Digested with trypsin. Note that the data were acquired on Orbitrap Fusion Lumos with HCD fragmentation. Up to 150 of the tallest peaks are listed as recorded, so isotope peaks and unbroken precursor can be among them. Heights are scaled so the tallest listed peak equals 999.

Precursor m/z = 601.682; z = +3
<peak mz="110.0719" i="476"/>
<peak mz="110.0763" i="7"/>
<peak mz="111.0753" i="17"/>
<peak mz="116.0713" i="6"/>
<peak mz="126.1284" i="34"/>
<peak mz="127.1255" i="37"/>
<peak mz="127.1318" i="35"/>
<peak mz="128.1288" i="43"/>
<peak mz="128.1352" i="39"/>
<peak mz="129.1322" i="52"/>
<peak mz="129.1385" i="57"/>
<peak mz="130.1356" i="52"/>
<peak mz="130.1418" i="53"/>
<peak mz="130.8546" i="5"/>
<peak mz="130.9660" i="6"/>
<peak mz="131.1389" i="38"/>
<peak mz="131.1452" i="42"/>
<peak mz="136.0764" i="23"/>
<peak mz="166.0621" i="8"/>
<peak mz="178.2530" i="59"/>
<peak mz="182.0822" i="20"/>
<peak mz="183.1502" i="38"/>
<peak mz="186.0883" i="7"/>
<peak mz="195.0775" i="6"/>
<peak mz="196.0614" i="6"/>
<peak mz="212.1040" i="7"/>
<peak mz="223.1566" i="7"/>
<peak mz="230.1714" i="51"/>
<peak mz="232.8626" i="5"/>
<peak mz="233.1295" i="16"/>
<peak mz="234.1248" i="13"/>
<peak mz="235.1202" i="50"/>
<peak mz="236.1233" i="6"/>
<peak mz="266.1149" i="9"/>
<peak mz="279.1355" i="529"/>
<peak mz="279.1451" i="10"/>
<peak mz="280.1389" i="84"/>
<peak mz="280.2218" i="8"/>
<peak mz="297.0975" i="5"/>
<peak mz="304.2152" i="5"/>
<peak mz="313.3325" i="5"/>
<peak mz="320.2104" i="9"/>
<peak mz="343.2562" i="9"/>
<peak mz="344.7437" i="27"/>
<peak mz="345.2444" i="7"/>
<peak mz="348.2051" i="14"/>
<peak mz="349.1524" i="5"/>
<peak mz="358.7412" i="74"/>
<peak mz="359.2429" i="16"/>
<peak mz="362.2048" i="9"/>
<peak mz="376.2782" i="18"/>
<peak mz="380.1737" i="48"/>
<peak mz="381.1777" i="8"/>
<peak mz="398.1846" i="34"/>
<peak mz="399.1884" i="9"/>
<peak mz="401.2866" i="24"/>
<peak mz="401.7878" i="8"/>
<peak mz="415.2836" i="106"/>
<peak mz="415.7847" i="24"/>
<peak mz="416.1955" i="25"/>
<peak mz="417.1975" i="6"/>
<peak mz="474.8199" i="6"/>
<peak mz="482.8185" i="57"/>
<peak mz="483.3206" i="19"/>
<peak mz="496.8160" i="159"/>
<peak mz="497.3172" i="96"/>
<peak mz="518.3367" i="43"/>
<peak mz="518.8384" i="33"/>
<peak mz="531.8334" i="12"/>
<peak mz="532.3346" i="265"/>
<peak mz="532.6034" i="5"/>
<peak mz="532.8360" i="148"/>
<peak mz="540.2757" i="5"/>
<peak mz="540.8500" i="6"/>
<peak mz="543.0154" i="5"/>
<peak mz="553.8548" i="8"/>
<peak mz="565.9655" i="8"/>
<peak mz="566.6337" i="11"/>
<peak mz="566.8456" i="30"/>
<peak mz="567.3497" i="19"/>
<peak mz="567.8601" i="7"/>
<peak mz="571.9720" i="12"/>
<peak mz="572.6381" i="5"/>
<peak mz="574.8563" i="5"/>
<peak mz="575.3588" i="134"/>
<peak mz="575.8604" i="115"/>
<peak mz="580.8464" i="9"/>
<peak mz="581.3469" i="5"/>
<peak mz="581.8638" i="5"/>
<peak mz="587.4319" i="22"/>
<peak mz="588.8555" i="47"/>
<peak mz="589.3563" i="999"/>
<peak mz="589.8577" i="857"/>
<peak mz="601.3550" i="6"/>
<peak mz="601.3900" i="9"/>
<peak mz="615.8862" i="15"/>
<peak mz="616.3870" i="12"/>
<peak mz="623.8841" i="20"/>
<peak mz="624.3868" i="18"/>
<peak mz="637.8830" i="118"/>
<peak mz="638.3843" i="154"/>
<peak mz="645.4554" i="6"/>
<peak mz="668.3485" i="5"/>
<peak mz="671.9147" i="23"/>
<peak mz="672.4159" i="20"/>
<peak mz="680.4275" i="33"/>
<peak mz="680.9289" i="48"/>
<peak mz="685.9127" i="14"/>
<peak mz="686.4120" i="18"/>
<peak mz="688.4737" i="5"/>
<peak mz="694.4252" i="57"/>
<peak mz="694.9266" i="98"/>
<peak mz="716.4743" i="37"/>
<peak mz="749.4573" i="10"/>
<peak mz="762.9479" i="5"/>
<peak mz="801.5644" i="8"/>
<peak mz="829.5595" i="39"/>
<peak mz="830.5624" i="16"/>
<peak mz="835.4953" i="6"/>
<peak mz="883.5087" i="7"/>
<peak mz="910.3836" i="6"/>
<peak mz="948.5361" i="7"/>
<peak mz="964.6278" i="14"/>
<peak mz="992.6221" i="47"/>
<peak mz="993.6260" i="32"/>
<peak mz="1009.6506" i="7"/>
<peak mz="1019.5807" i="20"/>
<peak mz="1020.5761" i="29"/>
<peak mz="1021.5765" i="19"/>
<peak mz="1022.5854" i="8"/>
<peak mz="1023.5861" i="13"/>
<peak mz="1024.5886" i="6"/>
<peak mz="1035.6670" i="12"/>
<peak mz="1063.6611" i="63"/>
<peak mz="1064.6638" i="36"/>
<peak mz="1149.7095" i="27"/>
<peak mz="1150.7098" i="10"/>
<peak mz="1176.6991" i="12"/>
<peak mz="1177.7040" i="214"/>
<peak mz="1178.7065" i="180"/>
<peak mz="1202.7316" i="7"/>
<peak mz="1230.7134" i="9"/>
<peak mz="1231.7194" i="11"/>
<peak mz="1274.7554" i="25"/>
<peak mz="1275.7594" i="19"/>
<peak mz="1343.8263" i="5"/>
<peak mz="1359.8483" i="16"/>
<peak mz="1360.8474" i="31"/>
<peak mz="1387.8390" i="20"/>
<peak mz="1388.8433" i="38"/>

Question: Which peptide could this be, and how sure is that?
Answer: (+229.16)-K(+229.16)ELYANPLHPY [99%]

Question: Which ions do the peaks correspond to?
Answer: 182.0822 is y1+, 279.1355 is y2+, 416.1955 is y3+, 587.4319 is b1+, 716.4743 is b2+, 358.7412 is b2++, 829.5595 is b3+, 415.2836 is b3++, 992.6221 is b4+, 496.8160 is b4++, 1063.6611 is b5+, 532.3346 is b5++, 1177.7040 is b6+, 589.3563 is b6++, 1274.7554 is b7+, 637.8830 is b7++, 1387.8390 is b8+, 694.4252 is b8++, 762.9479 is b9++, 398.1846 is y3-H2O+, 580.8464 is b6-NH3++, 685.9127 is b8-NH3++, 688.4737 is a2+, 801.5644 is a3+, 964.6278 is a4+, 1035.6670 is a5+, 1149.7095 is a6+, 1359.8483 is a8+, 186.0883 is internal AN, 212.1040 is internal NP, 235.1202 is internal HP, 348.2051 is internal PLH, 349.1524 is internal YAN, 110.0719 is immonium H, 136.0764 is immonium Y, 230.1714 is cleaved tag, 126.1284 is reporter, 127.1255 is reporter, 127.1318 is reporter, 128.1288 is reporter, 128.1352 is reporter, 129.1322 is reporter, 129.1385 is reporter, 130.1356 is reporter, 130.1418 is reporter, 131.1389 is reporter, 131.1452 is reporter, 111.0753 is immonium H 13C, 236.1233 is internal HP 13C, 280.1389 is y2+ 13C, 359.2429 is b2++ 13C, 399.1884 is y3-H2O+ 13C, 415.7847 is b3++ 13C, 417.1975 is y3+ 13C, 497.3172 is b4++ 13C, 532.8360 is b5++ 13C, 581.3469 is b6-NH3++ 13C, 589.8577 is b6++ 13C, 638.3843 is b7++ 13C, 686.4120 is b8-NH3++ 13C, 830.5624 is b3+ 13C, 993.6260 is b4+ 13C, 1064.6638 is b5+ 13C, 1150.7098 is a6+ 13C, 1178.7065 is b6+ 13C, 1275.7594 is b7+ 13C

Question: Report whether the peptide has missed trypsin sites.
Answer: The chain stayed uncut after K1, which makes 1.